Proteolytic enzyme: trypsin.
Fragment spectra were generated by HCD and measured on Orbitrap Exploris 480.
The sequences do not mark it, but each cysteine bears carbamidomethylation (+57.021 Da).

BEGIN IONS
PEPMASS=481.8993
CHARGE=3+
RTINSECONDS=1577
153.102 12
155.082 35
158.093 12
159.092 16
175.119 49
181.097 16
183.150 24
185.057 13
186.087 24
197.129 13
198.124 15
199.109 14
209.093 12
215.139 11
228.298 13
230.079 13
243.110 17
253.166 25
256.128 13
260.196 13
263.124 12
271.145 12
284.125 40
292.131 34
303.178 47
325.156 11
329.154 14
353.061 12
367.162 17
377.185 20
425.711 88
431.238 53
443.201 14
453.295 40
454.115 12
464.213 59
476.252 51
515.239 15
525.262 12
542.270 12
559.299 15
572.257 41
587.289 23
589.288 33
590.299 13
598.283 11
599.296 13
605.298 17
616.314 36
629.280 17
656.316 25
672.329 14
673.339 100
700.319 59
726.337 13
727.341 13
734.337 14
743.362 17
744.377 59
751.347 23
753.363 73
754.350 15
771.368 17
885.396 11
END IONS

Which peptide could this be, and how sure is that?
{"GRDWGQAGGQQGAR": "99%"}

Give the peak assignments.
158.093  y1-NH3
159.092  imm(W)
175.119  y1
186.087  AGG internal
243.110  GGQ internal
303.178  y3
329.154  b3
431.238  y4
443.201  b9++
515.239  b4
542.270  y5-NH3
559.299  y5
572.257  b5
599.296  y6-NH3
616.314  y6
656.316  y7-NH3
673.339  y7
700.319  b6
727.341  y8-NH3
743.362  a7
744.377  y8
771.368  b7
885.396  b9

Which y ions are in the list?
y1, y3, y4, y5, y6, y7 and y8.